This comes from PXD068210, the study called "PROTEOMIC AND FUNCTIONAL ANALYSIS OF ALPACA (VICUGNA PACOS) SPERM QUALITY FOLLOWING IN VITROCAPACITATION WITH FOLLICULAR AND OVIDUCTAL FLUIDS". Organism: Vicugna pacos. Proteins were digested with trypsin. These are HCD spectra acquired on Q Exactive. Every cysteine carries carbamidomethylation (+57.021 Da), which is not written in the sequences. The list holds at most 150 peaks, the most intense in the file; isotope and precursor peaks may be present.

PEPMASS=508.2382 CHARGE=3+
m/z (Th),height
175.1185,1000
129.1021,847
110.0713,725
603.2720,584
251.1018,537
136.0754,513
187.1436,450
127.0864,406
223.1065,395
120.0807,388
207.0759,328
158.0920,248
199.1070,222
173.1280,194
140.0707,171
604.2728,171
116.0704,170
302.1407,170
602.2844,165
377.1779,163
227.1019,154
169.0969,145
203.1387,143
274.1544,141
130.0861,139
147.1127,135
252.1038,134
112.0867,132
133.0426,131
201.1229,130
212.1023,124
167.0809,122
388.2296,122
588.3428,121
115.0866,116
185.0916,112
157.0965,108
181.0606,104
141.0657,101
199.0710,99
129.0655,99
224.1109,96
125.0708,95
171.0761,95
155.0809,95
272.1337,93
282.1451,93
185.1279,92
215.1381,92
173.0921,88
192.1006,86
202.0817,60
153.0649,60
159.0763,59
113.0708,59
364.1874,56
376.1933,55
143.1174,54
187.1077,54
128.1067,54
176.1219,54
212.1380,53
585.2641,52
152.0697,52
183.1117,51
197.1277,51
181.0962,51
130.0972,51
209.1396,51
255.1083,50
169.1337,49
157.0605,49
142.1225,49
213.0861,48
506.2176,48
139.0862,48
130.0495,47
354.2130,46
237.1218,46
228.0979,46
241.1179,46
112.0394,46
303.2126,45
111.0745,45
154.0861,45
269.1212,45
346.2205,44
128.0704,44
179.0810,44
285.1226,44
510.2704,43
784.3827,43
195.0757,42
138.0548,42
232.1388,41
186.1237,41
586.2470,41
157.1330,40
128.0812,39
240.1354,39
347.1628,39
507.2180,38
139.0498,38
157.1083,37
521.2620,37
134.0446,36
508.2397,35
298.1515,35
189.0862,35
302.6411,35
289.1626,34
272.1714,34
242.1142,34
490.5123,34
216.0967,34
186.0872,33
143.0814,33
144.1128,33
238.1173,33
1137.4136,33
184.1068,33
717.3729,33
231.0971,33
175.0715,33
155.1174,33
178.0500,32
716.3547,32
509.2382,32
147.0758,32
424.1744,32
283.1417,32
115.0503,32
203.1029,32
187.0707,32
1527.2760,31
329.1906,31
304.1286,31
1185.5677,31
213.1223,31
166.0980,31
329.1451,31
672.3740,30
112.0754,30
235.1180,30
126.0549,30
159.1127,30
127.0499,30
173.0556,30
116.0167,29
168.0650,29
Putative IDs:
#1 VGTKCCTLPESN[+0.9840]R - 65%
#2 none of these - 35%
Precursor neutral mass: 1521.693 Da
Fragment assignments: 112.0867 imm R-NH3 | 129.1021 a_2 | 133.0426 imm C(cam) | 134.0446 imm C(cam) M+1 | 139.0862 b_2-H2O | 157.0965 b_2 | 157.1083 y_1-H2O | 158.0920 y_1-NH3 | 175.1185 y_1 | 176.1219 y_1 M+1 | 240.1354 b_3-H2O | 272.1337 y_2-H2O | 302.1407 y_5²⁺ | 302.6411 y_5²⁺ M+1 | 377.1779 y_3 | 506.2176 y_4 | 508.2397 precursor³⁺ | 585.2641 y_5-H2O | 586.2470 y_5-NH3 | 603.2720 y_5 | 604.2728 y_5 M+1 | 716.3547 y_6